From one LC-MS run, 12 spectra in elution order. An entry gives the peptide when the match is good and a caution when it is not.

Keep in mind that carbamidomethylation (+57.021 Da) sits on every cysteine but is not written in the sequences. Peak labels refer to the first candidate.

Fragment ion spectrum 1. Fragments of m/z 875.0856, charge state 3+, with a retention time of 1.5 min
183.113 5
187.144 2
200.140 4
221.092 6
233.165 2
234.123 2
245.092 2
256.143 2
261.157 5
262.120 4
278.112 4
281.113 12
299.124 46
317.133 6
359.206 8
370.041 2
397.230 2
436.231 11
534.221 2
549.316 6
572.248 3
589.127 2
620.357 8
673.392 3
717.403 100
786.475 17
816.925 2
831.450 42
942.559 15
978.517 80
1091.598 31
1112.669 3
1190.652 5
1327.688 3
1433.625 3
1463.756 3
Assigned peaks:
717.403: y6
978.517: y8
831.450: y7
1091.598: y9
436.231: y3
620.357: y5
359.206: y6++
221.092: internal GY
549.316: y4
1190.652: y10
262.120: internal NF
278.112: internal GYG
1463.756: y13
534.221: b5
234.123: internal NF-CO
Peptide call: GSQNFMFGYGAGTDVLFNPAIFNR [good, 90%]
Chemical formula: C120H171N31O34S; Calculated mass: 2622.2325 Da; Precursor mass error: +0.9 ppm; Measured neutral mass: 2622.235 Da

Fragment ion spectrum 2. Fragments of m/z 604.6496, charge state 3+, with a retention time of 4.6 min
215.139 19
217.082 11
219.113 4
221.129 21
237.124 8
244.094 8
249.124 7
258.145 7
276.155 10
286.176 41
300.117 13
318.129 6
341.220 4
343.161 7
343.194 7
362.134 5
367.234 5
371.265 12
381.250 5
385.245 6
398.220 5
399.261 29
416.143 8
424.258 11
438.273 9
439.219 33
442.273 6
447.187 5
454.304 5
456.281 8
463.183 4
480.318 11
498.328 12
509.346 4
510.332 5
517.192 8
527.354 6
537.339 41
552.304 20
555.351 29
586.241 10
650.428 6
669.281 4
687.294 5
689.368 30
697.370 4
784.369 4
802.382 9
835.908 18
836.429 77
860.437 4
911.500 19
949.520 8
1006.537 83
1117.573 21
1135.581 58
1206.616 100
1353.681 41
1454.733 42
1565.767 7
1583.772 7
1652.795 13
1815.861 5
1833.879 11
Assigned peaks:
911.500: y8
802.382: b8
784.369: b8-H2O
Peptide call: TSGAEWGLVGYIQGVFK [tentative, 60%]; else ITKDDIFTSTHIYEK selected as M+1 [speculative, 15%]
Measured neutral mass: 1810.927 Da

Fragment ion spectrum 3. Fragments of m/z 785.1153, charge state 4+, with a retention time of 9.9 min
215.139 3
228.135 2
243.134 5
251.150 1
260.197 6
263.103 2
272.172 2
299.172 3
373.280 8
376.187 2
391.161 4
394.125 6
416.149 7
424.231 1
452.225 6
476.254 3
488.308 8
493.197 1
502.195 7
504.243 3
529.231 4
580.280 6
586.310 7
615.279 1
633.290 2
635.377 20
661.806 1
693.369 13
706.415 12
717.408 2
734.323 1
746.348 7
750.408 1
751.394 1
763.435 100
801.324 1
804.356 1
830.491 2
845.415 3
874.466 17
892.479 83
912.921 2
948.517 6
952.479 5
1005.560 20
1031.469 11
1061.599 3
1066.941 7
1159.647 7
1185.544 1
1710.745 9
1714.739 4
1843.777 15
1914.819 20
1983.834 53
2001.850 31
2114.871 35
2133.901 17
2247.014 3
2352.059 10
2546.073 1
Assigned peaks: none
Peptide call: unidentified
Measured neutral mass: 3136.432 Da

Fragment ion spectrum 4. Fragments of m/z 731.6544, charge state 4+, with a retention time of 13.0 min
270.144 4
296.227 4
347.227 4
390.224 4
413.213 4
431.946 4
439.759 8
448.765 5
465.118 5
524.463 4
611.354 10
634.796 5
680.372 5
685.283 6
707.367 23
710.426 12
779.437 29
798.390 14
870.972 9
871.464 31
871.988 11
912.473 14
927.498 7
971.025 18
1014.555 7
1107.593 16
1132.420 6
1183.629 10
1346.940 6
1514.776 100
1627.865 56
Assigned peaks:
1514.776: y13
1627.865: y14
779.437: b8-H2O
707.367: y12++
971.025: y17++
1107.593: y20++
912.473: y7
710.426: b7
611.354: b6
1183.629: y10
870.972: y15++
927.498: y16++
1014.555: y18++
413.213: internal QNAV
Peptide call: IALQNAVSVSSLLLTTEATVHEIKEEK [good, 90%]
Chemical formula: C128H219N33O44; Calculated mass: 2922.5914 Da; Precursor mass error: -1.0 ppm; Measured neutral mass: 2922.588 Da

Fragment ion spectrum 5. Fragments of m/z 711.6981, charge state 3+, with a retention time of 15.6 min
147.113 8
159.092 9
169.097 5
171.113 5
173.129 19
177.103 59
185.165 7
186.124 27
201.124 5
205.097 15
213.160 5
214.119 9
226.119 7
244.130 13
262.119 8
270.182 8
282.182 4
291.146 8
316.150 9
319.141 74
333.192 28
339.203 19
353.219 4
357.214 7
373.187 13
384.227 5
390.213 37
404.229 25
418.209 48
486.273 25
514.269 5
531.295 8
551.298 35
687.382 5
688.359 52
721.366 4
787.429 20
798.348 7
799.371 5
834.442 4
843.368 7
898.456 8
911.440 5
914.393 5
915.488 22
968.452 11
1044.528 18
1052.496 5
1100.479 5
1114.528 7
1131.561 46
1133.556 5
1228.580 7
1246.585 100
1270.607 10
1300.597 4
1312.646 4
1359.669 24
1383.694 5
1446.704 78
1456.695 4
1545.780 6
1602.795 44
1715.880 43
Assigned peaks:
1246.585: y10
1446.704: y12
319.141: b3
177.103: a2
688.359: y5
418.209: b4
1131.561: y9
1602.795: y14
1715.880: y15
390.213: a4
551.298: y4
333.192: y2
186.124: internal NV-CO
404.229: y3
1359.669: y11
915.488: y7
787.429: y6
173.129: internal SI-CO
1044.528: y8
205.097: b2
244.130: internal GVS
159.092: Imm-W
214.119: internal NV
316.150: internal SID
262.119: internal FN
147.113: y1
291.146: a3
898.456: y7-NH3
270.182: internal VIG
531.295: b5
1228.580: y10-H2O
226.119: internal GVS-H2O
1114.528: y9-NH3
357.214: internal IGVS
185.165: internal VI-CO
1545.780: y13
384.227: internal NVIG
171.113: internal IG
514.269: b5-NH3
201.124: internal SI
687.382: b7
213.160: internal VI
Peptide call: GFNVIGVSIDSEQVHFAWK [firm, 99%]
Chemical formula: C99H145N25O28; Calculated mass: 2132.0691 Da; Precursor mass error: +1.6 ppm; Measured neutral mass: 2132.072 Da

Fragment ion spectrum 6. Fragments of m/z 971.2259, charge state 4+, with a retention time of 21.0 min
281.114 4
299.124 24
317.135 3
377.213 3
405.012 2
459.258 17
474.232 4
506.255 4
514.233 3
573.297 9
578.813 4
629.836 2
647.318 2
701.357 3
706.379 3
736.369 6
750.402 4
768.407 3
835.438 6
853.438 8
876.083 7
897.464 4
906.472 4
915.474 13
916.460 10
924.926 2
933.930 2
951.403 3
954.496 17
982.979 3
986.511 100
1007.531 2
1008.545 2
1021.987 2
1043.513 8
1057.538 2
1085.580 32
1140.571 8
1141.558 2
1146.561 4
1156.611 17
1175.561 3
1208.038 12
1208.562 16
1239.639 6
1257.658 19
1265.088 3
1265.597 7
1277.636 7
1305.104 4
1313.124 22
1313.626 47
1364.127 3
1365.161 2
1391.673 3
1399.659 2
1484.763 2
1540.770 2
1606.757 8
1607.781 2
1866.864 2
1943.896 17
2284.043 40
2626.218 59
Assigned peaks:
986.511: b9
1313.626: y22++ iso1
2284.043: y19
1085.580: b10
1313.124: y22++
1257.658: b12
954.496: y8
1156.611: b11
915.474: b8
1208.038: y20++
853.438: y7
1140.571: y9
1606.757: y13
1277.636: y10
835.438: y7-H2O
1239.639: b12-H2O
578.813: b11++
750.402: b7-H2O
897.464: b8-H2O
506.255: y4
982.979: y16++
706.379: y6
377.213: y3
768.407: b7
1391.673: y11
514.233: internal PIMGD
924.926: y15-NH3++
Peptide call: LHPIYGSFAVATPIMGDFVQMTNNHWTFSIETTR [firm, 99%]
Chemical formula: C177H261N45O50S2; Calculated mass: 3880.8705 Da; Precursor mass error: +1.0 ppm; Measured neutral mass: 3880.874 Da

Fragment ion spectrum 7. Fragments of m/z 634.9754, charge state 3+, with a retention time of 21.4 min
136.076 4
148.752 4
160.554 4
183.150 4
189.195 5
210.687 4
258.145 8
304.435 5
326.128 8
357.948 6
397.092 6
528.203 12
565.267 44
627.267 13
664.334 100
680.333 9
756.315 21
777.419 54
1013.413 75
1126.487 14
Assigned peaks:
664.334: y6
1013.413: b9
777.419: y7
565.267: y5
756.315: b6
627.267: b5
528.203: b4
258.145: y2-H2O
Peptide call: HM(ox)GWVEAADLIVSAMEK [good, 85%]
Chemical formula: C83H131N21O26S2; Calculated mass: 1901.9016 Da; Precursor mass error: +1.5 ppm; Measured neutral mass: 1901.904 Da

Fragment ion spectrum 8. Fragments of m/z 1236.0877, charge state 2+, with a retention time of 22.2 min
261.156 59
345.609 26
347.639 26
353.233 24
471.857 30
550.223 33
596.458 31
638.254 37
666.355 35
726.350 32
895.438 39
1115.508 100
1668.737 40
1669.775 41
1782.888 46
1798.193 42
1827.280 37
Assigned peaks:
1115.508: y10
261.156: y3
1668.737: y14
895.438: y8
Peptide call: FNQGGSVIYNYIGYWDGYLGGK [tentative, 60%]
Measured neutral mass: 2470.161 Da

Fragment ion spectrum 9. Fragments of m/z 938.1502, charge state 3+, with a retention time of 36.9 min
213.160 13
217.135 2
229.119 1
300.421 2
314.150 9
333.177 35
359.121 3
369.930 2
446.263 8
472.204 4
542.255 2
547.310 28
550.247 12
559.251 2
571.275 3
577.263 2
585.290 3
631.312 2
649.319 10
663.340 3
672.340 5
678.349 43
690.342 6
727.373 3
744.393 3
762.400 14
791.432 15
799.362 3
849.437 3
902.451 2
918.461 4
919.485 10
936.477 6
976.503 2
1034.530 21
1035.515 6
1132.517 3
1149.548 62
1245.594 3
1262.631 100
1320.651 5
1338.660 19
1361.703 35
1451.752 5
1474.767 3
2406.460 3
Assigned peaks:
1262.631: y11
1149.548: y10
678.349: y6
333.177: y3
1361.703: y12
547.310: y5
1034.530: y9
1338.660: b13
791.432: y7
762.400: b7
213.160: b2
919.485: y8
649.319: b6
446.263: y4
936.477: b9
1320.651: b13-H2O
1451.752: b14
672.340: y12-H2O++
918.461: b9-H2O
472.204: internal IDDQ
1474.767: y13
359.121: internal DDQ
1132.517: y10-NH3
849.437: b8
1245.594: y11-NH3
744.393: b7-H2O
631.312: b6-H2O
229.119: internal ID
Peptide call: LVSSDFISSPFSAIVIDDQIMTIGEK [firm, 99%]
Chemical formula: C126H202N28O42S; Calculated mass: 2811.4252 Da; Precursor mass error: +1.3 ppm; Measured neutral mass: 2811.429 Da

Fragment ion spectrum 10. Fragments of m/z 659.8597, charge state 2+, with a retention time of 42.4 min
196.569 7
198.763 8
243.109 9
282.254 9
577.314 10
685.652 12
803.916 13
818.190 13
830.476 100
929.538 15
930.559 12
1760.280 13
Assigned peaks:
830.476: y8
929.538: y9
243.109: b3
Peptide call: NGAFVGISLEVGR [good, 90%]
Chemical formula: C58H95N17O18; Calculated mass: 1317.7041 Da; Precursor mass error: +0.6 ppm; Measured neutral mass: 1317.705 Da

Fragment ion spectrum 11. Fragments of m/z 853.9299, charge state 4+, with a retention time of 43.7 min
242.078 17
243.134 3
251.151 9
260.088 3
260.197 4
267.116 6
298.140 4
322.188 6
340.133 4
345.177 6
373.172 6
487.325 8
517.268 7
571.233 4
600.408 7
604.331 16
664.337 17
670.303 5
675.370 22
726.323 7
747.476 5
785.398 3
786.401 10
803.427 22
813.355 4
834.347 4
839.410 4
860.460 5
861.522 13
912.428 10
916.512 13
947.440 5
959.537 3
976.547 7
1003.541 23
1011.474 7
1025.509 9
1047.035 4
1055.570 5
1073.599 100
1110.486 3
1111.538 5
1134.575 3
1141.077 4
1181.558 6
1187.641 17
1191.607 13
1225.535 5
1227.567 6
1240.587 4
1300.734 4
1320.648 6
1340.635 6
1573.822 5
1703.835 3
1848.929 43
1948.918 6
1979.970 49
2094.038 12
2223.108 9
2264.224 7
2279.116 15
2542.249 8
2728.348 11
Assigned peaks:
1979.970: b17
1848.929: b16
1003.541: y9
803.427: y7
675.370: y6
664.337: b6
604.331: y5
2279.116: b20
916.512: y8
1191.607: y11
786.401: y7-NH3
912.428: y16-NH3++
251.151: b2
322.188: b3
1320.648: y12
860.460: b8
1047.035: b18++
1240.587: b22-NH3++
260.197: y2
243.134: internal LE
959.537: b9
1134.575: y10
Peptide call: IHALNDPVVLEHFSFEMLEGMSLQASQELK [tentative, 50%]; else IHAINDPVVLEHFSFEMLEGMSLQASQELK [tentative, 50%]
Measured neutral mass: 3411.690 Da

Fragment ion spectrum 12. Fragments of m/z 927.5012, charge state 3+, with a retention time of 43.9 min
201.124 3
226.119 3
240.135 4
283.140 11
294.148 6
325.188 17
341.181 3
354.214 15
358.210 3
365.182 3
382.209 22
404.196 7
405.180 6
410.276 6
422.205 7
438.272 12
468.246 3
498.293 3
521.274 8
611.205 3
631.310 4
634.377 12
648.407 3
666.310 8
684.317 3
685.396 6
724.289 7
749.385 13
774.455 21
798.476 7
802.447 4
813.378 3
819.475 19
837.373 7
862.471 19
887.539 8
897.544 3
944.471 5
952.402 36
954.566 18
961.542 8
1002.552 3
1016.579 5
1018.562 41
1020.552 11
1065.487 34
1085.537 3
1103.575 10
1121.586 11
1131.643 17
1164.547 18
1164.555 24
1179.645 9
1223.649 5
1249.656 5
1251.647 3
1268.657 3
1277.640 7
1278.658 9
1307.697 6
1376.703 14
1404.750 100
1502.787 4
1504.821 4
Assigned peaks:
1018.562: y9
382.209: b4
862.471: y7
819.475: b8
954.566: y9-CH4SO
1131.643: y10
325.188: internal PIN
354.214: a4
749.385: y6
438.272: internal PINI
283.140: b3
521.274: y4
961.542: y8
422.205: y3
404.196: y3-H2O
798.476: y7-CH4SO
405.180: y3-NH3
294.148: y2
802.447: b8-NH3
1502.787: b15
648.407: internal PINIPI
358.210: y3-CH4SO
468.246: internal PIGAE
365.182: b4-NH3
897.544: y8-CH4SO
Peptide call: ANPVPINIPIGAEDTFIGVIDLVQM(ox)K [good, 90%]
Chemical formula: C126H206N30O38S; Calculated mass: 2779.4830 Da; Precursor mass error: -0.4 ppm; Measured neutral mass: 2779.482 Da

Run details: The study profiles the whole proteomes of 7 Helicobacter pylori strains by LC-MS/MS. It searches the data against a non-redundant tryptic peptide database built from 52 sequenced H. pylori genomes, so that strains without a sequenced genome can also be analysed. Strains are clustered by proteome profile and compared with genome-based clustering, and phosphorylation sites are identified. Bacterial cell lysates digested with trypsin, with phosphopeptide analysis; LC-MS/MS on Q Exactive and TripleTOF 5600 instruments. Sample details: organism: Helicobacter pylori. The digestion used trypsin.